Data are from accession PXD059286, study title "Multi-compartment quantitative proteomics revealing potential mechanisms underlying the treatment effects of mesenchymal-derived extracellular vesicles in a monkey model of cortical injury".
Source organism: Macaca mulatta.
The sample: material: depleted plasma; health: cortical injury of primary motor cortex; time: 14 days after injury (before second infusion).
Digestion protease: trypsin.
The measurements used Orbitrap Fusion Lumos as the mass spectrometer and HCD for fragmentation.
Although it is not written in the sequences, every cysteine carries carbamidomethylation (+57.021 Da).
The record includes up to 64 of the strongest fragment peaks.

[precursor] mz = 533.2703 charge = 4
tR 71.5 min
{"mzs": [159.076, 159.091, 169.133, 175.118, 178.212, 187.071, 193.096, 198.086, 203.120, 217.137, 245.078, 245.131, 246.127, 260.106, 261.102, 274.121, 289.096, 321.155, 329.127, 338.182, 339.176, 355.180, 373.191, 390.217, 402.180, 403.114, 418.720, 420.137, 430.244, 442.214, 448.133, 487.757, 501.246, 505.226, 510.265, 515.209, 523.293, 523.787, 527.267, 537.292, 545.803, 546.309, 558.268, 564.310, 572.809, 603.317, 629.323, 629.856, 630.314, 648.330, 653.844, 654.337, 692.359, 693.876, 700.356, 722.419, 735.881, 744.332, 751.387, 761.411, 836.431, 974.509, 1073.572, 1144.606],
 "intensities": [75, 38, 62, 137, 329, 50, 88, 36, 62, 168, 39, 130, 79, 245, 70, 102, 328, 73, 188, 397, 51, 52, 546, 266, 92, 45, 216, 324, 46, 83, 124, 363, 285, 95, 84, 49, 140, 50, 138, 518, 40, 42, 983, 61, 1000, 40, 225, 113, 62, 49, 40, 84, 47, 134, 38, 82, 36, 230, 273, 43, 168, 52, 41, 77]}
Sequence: GTTHLLVHDVALEDAGYYR - 0.99
Modifications: none
Calculated mass: 2129.0542 Da
Error: -1.0 ppm
Cleavages seen: 13 of 18
Precursor neutral mass: 2129.052 Da
Fragment assignments: 159.076 -> b2; 175.118 -> y1; 187.071 -> internal DA; 245.078 -> internal ED; 321.155 -> y2-NH3; 338.182 -> y2; 430.244 -> b8(2+); 487.757 -> b9(2+); 501.246 -> y3; 510.265 -> b5; 537.292 -> b10(2+); 558.268 -> y4; 572.809 -> b11(2+); 693.876 -> b13(2+); 722.419 -> b7; 744.332 -> y6; 751.387 -> b14(2+); 974.509 -> b9; 1073.572 -> b10; 1144.606 -> b11